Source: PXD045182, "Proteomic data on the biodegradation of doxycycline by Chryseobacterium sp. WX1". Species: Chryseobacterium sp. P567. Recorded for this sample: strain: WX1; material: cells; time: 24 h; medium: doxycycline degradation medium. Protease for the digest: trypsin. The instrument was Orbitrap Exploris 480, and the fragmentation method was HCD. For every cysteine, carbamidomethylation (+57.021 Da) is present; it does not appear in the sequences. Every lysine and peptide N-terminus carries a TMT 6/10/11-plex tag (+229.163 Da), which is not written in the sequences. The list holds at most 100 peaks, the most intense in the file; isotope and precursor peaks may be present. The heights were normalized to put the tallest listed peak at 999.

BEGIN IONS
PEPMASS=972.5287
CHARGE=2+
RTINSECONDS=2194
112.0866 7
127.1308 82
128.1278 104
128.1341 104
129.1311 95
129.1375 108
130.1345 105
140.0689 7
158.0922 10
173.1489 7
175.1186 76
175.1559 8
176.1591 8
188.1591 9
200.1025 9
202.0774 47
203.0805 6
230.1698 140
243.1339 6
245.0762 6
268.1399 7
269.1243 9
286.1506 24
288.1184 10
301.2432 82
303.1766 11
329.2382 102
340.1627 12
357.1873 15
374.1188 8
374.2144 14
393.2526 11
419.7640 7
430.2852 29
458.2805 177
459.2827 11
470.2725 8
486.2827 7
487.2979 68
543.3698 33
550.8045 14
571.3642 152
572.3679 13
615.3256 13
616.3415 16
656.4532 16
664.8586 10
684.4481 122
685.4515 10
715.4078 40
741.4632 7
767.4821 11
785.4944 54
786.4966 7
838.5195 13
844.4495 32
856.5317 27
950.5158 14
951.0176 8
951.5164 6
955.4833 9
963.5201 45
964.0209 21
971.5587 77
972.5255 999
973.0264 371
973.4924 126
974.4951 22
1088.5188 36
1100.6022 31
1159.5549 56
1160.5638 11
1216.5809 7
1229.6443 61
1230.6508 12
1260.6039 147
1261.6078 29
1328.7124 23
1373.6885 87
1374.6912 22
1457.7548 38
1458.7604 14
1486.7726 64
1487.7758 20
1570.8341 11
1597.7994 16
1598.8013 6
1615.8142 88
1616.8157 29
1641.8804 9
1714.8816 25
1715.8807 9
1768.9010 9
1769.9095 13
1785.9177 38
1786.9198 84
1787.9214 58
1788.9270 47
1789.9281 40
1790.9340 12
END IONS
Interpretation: VELITADEEVELAQR
Probability correct: 0.99
Error: +0.7 ppm
Share of listed intensity explained: 84%
Backbone bonds with an ion: 13 of 14
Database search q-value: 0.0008
Source protein: RpoD (rpoD, Q5ICN6)
Location: 28-42
Fragment matches: 112.0866 (imm R-17); 127.1308 (tag reporter); 128.1278 (tag reporter); 128.1341 (tag reporter); 129.1311 (tag reporter); 129.1375 (tag reporter); 130.1345 (tag reporter); 158.0922 (y(1)-17); 175.1186 (y(1)); 200.1025 (AQ internal); 230.1698 (intact tag); 243.1339 (EL internal); 245.0762 (DE internal); 286.1506 (y(2)-17); 288.1184 (TAD internal); 301.2432 (a(1)); 303.1766 (y(2)); 329.2382 (b(1)); 357.1873 (y(3)-17); 374.1188 (DEE internal); 374.2144 (y(3)); 430.2852 (a(2)); 458.2805 (b(2)); 459.2827 (b(2) 13C); 470.2725 (y(4)-17); 487.2979 (y(4)); 543.3698 (a(3)); 571.3642 (b(3)); 572.3679 (b(3) 13C); 616.3415 (y(5)); 656.4532 (a(4)); 684.4481 (b(4)); 685.4515 (b(4) 13C); 715.4078 (y(6)); 767.4821 (b(5)-18); 785.4944 (b(5)); 786.4966 (b(5) 13C); 838.5195 (b(6)-18); 844.4495 (y(7)); 856.5317 (b(6)); 955.4833 (y(8)-18); 963.5201 (parent-18^2); 964.0209 (parent-18^2 13C); 972.5255 (parent^2); 973.0264 (parent^2 13C); 1088.5188 (y(9)); 1100.6022 (b(8)); 1159.5549 (y(10)); 1160.5638 (y(10) 13C); 1229.6443 (b(9)); 1230.6508 (b(9) 13C); 1260.6039 (y(11)); 1261.6078 (y(11) 13C); 1328.7124 (b(10)); 1373.6885 (y(12)); 1374.6912 (y(12) 13C); 1457.7548 (b(11)); 1458.7604 (b(11) 13C); 1486.7726 (y(13)); 1487.7758 (y(13) 13C); 1570.8341 (b(12)); 1597.7994 (y(14)-18); 1598.8013 (y(14)-18 13C); 1615.8142 (y(14)); 1616.8157 (y(14) 13C); 1641.8804 (b(13))